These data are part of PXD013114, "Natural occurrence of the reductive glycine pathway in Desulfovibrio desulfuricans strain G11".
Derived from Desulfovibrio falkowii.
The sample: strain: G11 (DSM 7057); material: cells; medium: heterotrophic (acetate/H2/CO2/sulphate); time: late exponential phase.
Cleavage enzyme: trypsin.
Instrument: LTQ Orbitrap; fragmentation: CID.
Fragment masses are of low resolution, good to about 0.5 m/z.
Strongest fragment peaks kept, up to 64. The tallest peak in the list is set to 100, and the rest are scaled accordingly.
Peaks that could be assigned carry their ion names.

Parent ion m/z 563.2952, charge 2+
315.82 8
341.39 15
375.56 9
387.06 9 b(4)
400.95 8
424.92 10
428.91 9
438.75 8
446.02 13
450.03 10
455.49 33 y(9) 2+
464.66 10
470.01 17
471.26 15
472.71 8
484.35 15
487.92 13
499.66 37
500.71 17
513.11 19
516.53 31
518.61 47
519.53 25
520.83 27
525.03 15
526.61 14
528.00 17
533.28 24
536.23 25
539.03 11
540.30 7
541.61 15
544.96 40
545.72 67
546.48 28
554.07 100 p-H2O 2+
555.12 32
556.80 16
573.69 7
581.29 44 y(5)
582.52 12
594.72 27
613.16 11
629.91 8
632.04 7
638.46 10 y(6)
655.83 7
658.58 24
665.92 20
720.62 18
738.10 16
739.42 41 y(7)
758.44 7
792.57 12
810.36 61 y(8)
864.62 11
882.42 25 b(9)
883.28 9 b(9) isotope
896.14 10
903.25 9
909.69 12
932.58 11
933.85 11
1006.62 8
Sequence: TDVATGTVHPK
How sure: 99%
PTMs: none; Chemical formula: C48H80N14O17; Monoisotopic mass: 1124.5826 Da; Cleavages seen: 6 of 10; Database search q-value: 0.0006; From protein: Tyrosine--tRNA ligase (tyrS, A0ABQ0EAQ3); Observed mass: 1124.576 Da; Order not shown by the fragments: T1-D2, T7-H9, P10-K11